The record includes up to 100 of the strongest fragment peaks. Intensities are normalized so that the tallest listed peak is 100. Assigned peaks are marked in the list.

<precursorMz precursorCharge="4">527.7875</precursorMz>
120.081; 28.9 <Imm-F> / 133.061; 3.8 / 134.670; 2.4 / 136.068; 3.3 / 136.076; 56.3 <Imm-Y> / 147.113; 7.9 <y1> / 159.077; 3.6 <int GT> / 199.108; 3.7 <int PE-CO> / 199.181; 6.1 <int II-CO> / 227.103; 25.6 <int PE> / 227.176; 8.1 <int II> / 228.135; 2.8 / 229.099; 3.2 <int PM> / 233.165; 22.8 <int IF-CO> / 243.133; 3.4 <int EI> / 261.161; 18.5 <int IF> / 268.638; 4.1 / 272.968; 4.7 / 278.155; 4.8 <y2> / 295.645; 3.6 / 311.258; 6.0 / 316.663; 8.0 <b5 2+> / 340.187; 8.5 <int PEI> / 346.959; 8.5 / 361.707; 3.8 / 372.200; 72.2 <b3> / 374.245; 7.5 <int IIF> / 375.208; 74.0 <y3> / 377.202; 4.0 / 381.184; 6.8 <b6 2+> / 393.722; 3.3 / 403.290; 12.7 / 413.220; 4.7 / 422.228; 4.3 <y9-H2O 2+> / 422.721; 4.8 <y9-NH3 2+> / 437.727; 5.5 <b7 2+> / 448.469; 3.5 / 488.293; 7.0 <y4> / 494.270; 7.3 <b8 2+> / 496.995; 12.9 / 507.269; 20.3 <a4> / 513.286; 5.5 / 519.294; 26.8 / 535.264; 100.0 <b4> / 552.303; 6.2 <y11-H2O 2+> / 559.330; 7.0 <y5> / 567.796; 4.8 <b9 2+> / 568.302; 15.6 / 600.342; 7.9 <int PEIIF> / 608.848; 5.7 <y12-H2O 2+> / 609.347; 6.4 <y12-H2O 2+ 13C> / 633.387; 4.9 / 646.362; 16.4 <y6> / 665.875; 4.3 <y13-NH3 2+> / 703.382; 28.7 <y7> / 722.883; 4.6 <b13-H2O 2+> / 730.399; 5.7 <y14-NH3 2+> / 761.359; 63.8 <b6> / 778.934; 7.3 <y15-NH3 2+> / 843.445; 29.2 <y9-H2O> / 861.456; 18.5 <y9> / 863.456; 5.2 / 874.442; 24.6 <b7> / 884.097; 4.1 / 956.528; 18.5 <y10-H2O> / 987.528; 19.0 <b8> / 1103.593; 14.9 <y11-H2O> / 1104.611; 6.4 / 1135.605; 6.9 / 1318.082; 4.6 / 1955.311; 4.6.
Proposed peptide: RSQYPEIIFLGTGSAIPMK 0.99
Mods: none; Monoisotopic mass: 2107.1136 Da; Bond coverage: 15 of 18; Protein's organism: Homo sapiens; Order not fixed by the main ion series: R1-Q3, G11-T12

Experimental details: The biological material was derived from Homo sapiens. Cleaved with trypsin. Fragmentation method: HCD.